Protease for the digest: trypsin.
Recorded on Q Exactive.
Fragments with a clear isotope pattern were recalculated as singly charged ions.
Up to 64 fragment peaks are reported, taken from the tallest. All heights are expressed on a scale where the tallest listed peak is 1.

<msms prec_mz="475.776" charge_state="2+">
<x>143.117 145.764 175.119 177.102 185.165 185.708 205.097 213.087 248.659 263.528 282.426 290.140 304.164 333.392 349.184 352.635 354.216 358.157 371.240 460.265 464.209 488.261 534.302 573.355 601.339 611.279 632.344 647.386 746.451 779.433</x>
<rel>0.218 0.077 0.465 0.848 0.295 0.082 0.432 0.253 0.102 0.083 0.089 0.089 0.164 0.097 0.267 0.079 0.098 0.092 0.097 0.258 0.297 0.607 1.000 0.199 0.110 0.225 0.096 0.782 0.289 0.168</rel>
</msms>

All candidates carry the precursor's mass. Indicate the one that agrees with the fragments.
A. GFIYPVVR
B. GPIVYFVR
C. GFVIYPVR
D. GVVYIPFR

Answer: C, GFVIYPVR.

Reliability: high, 99%
Labelled peaks: y1+ 175.119; y3+ 371.240; y4+ 534.302; y5+ 647.386; y6+ 746.451; b2+ 205.097; b3+ 304.164; y3-NH3+ 354.216; a2+ 177.102